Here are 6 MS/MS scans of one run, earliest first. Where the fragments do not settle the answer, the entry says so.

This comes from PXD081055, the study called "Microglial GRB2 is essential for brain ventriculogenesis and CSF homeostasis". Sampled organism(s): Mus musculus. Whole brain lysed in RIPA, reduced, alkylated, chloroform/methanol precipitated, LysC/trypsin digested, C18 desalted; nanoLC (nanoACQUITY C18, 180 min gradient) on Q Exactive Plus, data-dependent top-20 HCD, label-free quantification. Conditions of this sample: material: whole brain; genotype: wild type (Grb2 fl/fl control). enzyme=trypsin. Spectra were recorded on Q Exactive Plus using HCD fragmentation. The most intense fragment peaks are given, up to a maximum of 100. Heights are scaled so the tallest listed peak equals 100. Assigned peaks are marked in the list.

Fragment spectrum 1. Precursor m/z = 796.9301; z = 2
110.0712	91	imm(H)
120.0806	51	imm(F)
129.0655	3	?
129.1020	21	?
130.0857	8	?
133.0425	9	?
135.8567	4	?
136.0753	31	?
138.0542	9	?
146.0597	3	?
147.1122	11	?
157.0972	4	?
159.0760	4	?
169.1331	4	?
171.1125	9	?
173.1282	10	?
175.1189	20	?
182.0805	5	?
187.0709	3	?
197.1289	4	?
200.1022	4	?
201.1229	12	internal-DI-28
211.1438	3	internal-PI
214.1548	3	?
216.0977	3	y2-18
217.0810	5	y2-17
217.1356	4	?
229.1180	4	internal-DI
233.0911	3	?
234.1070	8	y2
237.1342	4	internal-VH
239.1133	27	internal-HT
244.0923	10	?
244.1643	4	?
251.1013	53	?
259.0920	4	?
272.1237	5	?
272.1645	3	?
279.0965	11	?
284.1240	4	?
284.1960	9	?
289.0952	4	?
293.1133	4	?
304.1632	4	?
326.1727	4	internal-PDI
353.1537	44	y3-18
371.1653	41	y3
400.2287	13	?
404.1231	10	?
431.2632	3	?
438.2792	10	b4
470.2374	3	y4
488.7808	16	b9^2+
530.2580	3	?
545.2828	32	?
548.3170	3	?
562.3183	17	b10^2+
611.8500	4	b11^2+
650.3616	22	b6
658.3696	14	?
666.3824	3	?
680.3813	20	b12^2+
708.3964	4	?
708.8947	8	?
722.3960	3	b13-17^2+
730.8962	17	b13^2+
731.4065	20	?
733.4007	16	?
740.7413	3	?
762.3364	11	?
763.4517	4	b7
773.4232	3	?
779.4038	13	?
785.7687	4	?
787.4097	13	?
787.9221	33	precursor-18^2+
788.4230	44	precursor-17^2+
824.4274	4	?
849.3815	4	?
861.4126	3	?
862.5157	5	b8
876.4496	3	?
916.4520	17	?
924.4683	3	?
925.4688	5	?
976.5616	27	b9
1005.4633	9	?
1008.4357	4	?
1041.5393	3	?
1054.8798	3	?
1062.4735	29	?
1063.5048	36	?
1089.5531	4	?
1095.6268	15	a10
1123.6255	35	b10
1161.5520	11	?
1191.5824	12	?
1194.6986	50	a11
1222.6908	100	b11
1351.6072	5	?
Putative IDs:
#1 APIRPDIVNFVHTN, 99%

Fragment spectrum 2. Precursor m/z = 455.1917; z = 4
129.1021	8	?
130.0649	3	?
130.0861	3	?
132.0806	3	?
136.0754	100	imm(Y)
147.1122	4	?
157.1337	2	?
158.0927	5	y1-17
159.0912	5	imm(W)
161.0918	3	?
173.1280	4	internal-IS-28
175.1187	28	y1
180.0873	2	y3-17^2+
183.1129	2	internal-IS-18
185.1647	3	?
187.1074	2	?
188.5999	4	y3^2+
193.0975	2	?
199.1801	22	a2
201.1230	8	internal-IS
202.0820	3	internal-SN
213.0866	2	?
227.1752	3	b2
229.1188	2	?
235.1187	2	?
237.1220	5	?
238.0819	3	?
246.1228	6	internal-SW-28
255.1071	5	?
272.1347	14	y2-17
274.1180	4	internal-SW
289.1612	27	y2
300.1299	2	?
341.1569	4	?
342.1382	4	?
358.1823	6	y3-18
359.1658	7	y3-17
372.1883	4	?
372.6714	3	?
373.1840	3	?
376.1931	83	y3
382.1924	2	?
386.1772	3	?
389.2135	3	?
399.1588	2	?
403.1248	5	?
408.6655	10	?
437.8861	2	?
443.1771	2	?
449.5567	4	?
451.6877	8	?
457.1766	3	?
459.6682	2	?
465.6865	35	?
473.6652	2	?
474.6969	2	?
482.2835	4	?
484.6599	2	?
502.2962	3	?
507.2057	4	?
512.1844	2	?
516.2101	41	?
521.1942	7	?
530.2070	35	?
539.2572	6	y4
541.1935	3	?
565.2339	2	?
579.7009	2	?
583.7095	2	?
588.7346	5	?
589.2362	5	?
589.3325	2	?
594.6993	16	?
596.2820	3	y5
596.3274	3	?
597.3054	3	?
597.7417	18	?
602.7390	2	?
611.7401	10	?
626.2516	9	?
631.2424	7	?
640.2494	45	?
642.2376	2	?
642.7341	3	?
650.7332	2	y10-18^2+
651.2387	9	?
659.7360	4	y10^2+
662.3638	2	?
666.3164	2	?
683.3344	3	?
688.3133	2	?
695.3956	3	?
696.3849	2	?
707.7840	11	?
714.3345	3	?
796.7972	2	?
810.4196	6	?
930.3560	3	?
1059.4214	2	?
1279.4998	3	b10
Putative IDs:
#1 LISWYDNEYGYSNR + a calcium ion in place of two protons (+37.947 Da) (site open), 90%

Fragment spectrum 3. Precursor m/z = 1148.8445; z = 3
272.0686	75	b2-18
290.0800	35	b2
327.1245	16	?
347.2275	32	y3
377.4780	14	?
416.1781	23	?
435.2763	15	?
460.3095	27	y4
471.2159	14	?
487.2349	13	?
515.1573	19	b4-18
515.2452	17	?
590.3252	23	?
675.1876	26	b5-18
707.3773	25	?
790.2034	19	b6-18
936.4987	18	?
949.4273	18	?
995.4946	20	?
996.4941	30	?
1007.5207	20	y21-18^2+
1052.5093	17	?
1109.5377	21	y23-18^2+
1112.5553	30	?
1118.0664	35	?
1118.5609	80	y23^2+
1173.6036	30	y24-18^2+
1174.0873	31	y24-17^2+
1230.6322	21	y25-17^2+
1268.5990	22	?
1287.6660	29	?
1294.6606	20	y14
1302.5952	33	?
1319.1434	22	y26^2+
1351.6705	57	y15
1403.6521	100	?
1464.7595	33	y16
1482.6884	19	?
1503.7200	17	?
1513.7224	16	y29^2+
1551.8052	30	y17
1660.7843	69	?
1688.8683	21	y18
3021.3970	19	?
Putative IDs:
#1 EC[Carbamidomethyl]ENC[Carbamidomethyl]DC[Carbamidomethyl]LQGFQ[Deamidated]LTHSLGGGTGSGM[Oxidation]GTLLISK, 45%
#2 EC[Carbamidomethyl]ENC[Carbamidomethyl]DC[Carbamidomethyl]LQ[Deamidated]GFQLTHSLGGGTGSGM[Oxidation]GTLLISK, 30%
#3 another sequence or form, 25%

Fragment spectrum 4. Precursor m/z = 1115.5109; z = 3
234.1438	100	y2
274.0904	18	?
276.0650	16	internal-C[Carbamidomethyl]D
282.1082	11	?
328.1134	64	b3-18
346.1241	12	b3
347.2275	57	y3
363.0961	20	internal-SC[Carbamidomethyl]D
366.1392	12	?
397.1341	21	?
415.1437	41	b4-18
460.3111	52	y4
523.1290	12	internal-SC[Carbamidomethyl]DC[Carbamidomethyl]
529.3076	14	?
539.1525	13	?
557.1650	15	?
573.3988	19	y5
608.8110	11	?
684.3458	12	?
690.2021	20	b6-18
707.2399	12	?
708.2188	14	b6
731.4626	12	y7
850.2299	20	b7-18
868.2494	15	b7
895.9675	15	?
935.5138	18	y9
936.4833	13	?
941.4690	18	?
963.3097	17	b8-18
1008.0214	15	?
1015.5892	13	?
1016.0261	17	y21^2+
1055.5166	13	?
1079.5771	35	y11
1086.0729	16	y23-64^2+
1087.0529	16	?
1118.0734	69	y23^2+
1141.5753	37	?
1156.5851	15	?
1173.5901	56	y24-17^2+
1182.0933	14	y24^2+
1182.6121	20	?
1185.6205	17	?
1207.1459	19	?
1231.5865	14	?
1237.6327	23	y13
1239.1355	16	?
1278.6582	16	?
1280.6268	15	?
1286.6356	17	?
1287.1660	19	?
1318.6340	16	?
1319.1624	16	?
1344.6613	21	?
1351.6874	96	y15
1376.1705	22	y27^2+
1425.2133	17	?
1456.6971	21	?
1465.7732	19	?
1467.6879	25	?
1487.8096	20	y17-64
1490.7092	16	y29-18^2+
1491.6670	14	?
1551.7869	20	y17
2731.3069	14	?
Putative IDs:
#1 ESESC[Carbamidomethyl]DC[Carbamidomethyl]LQGFQLTHSLGGGTGSGM[Oxidation]GTLLISK isolated at M+1, 65%
#2 ESESC[Carbamidomethyl]DC[Carbamidomethyl]LQ[Deamidated]GFQLTHSLGGGTGSGM[Oxidation]GTLLISK, 20%

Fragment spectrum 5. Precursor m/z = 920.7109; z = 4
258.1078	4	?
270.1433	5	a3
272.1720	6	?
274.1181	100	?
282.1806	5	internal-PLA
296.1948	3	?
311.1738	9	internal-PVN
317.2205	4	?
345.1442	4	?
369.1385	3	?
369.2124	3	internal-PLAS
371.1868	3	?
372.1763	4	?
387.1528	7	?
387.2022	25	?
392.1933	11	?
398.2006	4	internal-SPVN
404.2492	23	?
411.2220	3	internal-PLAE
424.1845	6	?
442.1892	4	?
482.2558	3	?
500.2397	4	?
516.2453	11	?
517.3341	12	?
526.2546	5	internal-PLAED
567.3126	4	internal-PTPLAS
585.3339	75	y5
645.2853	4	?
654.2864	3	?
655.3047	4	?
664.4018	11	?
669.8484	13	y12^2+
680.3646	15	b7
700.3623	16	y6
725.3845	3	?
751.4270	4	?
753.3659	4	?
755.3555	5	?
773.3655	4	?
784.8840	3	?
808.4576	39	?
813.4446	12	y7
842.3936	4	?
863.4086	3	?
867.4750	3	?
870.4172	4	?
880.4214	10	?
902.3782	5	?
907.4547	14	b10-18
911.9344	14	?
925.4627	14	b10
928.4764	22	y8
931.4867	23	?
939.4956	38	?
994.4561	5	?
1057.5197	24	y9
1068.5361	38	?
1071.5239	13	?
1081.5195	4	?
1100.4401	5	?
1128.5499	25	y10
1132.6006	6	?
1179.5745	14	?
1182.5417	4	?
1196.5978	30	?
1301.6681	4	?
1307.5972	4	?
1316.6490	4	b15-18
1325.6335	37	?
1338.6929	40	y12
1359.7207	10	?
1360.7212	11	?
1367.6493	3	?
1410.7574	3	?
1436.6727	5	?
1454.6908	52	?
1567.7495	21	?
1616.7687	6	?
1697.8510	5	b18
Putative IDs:
#1 AEPTPLASSAPPAGSLYSSPVNSSAPLAEDIDPELAR isolated at M+2, 85%
#2 another sequence or form, 15%

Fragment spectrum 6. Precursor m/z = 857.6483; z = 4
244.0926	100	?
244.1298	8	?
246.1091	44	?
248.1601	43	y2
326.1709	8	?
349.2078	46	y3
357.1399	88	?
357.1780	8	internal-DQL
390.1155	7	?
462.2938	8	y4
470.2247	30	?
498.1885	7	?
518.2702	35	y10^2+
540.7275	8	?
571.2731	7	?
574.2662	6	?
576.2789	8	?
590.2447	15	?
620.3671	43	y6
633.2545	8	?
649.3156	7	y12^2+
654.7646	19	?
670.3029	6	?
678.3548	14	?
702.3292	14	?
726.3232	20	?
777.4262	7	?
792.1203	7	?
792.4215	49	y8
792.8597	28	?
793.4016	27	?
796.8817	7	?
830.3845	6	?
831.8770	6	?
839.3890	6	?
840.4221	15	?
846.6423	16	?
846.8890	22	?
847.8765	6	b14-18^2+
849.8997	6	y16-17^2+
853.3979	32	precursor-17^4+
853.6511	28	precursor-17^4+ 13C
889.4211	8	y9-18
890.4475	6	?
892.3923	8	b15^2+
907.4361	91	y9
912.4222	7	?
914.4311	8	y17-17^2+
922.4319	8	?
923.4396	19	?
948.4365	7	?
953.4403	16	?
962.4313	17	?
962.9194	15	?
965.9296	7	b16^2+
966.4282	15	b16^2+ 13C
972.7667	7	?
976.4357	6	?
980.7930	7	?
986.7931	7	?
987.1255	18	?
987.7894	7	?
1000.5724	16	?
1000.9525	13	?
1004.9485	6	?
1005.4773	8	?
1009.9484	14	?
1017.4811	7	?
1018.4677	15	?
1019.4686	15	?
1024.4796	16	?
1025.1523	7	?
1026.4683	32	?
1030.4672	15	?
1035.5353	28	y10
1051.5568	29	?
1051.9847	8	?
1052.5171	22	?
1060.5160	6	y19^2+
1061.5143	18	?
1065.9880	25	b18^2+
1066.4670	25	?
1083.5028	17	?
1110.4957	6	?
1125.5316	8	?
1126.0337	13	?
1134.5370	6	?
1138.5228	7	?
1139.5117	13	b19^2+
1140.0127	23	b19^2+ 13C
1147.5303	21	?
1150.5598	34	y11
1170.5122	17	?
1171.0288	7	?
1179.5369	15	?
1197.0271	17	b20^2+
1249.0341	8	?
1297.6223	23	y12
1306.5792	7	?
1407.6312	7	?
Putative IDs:
#1 ADQLT[Phospho]EEQIAEFKEAFSLFDKDGDGTITTK, 80%
#2 another sequence or form, 20%